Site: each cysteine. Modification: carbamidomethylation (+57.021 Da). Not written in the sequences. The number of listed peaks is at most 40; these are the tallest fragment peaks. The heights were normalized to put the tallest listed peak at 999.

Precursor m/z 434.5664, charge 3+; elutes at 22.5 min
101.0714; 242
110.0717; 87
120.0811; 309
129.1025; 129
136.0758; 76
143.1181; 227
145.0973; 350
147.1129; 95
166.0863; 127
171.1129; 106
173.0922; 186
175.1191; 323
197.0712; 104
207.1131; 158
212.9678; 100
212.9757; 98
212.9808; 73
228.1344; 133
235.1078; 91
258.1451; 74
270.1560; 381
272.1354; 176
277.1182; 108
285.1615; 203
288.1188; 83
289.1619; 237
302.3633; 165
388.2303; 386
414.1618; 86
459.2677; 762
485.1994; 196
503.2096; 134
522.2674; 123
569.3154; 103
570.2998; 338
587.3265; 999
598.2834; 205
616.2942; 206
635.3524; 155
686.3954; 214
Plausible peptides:
1. TADASGLVQAVNR: 0.99
Modified residues: none | Chemical formula: C53H92N18O20 | Error: +2.9 ppm | Bond coverage: 9 of 12 | From protein: Outer membrane protein assembly factor BamB (bamB, Q5X521) | Location: 76-88 | Species: Legionella pneumophila | Precursor neutral mass: 1300.677 Da
Assigned peaks: 175.1191 (y1); 289.1619 (y2); 388.2303 (y3); 459.2677 (y4); 587.3265 (y5); 686.3954 (y6); 173.0922 (b2); 288.1188 (b3); 503.2096 (b6); 616.2942 (b7); 272.1354 (y2-17); 570.2998 (y5-17); 485.1994 (b6-18); 598.2834 (b7-18); 145.0973 (a2); 143.1181 (internal-GL-28); 171.1129 (internal-GL); 228.1344 (internal-VQ); 258.1451 (internal-SGL); 101.0714 (imm Q)

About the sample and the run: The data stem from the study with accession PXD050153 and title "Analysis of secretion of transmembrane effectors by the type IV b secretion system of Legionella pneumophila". The sample is from Legionella pneumophila. The peptides come from proteins digested with trypsin. Instrument: Q Exactive, HCD.